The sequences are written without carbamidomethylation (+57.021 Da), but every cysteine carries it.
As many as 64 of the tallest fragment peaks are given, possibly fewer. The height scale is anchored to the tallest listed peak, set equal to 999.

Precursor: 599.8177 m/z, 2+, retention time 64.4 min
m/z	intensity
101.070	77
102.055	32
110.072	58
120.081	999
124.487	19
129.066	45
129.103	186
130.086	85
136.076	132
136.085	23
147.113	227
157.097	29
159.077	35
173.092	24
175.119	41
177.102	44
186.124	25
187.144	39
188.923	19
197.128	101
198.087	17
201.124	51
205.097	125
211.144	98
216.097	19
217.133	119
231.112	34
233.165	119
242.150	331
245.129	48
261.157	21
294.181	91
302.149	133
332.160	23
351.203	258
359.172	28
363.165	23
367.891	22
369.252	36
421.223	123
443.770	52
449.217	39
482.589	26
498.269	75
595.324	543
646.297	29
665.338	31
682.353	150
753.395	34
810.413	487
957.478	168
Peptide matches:
#1 GALFGASPFGFK (99%)
PTMs: none
Molecular formula: C59H83N13O14
Theoretical neutral mass: 1197.6182 Da
Precursor error: +2.2 ppm
Cleavages seen: 10 of 11
Protein match: SAF domain protein (FUT82_11785, A0A0B7H211)
Location: 129-140
Precursor neutral mass: 1197.621 Da
Peak labels: 147.113 y_1, 294.181 y_2, 351.203 y_3, 498.269 y_4, 595.324 y_5, 682.353 y_6, 753.395 y_7, 810.413 y_8, 957.478 y_9, 129.066 b_2, 242.150 b_3, 129.103 y_1-H2O, 130.086 y_1-NH3, 665.338 y_6-NH3, 101.070 a_2, 159.077 int AS, 177.102 int FG-CO, 198.087 int GAS-H2O, 205.097 int FG, 216.097 int GAS, 217.133 int PF-CO, 233.165 int LF-CO, 245.129 int PF, 261.157 int LF, 302.149 int PFG, 332.160 int SPF, 363.165 int FGAS, 449.217 int PFGF, 120.081 immonium F

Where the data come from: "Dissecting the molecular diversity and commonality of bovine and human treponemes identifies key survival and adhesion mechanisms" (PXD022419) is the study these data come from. Experimental condition: material: cell pellet. The digest was prepared with trypsin. What were the spectra measured on? Q Exactive.